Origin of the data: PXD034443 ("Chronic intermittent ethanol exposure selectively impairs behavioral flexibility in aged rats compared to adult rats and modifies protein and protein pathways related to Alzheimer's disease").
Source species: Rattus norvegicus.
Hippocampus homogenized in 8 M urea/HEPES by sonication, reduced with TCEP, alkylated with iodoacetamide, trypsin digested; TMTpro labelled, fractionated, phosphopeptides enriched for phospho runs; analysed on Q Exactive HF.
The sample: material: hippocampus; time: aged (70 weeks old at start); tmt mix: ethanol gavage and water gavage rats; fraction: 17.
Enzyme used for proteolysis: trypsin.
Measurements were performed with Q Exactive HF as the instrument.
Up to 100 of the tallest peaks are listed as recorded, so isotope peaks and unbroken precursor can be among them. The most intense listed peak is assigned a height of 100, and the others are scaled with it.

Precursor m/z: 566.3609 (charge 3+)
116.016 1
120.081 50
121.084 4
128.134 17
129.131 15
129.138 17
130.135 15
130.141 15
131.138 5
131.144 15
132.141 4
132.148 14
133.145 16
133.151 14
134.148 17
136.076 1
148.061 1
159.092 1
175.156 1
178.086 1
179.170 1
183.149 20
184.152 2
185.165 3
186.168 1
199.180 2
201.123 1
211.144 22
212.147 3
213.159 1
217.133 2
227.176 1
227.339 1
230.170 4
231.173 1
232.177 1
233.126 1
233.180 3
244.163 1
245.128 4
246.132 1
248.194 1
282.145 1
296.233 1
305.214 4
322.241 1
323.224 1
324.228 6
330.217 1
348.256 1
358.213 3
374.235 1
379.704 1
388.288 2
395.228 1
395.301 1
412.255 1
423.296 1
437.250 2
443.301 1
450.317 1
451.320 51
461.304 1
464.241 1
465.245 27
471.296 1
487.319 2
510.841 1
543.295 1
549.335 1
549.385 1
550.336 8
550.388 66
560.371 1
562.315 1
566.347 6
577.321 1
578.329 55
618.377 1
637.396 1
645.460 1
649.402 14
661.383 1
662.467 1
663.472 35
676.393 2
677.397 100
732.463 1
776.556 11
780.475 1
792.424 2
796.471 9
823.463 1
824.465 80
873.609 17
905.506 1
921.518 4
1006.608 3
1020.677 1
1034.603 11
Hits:
1) [+304.2071]-C[+57.0215]LVFPLIVK[+304.2071] (near certain)
PTMs: a TMTpro tag on the N-terminus, carbamidomethylation on C1 and a TMTpro tag on K9 | Calculated monoisotopic mass: 1696.0607 Da | Error: +0.1 ppm | Explained intensity: 94% | Bond coverage: 8 of 8 | Protein's organism: Rattus norvegicus
Fragment matches:
mz,ion
120.081,imm F
121.084,imm F 13C
128.134,reporter ion
129.131,reporter ion
129.138,reporter ion
130.135,reporter ion
130.141,reporter ion
131.138,reporter ion
131.144,reporter ion
132.141,reporter ion
132.148,reporter ion
133.145,reporter ion
133.151,reporter ion
134.148,reporter ion
183.149,int(PL-CO)
184.152,int(PL-CO) 13C
185.165,int(LV-CO)
186.168,int(LV-CO) 13C
199.180,int(LI-CO)
211.144,int(PL)
212.147,int(PL) 13C
213.159,int(LV)
217.133,int(FP-CO)
227.176,int(LI)
245.128,int(FP)
246.132,int(FP) 13C
305.214,cleaved tag
324.228,int(PLI)
358.213,int(FPL)
423.296,int(PLIV)
437.250,a1
451.320,y1
465.245,b1
471.296,int(FPLI)
510.841,y6++
550.336,a2
550.388,y2
560.371,y7++
578.329,b2
645.460,y3-H2O
649.402,a3
663.472,y3
677.397,b3
776.556,y4
796.471,a4
824.465,b4
873.609,y5
921.518,b5
1006.608,a6
1020.677,y6
1034.603,b6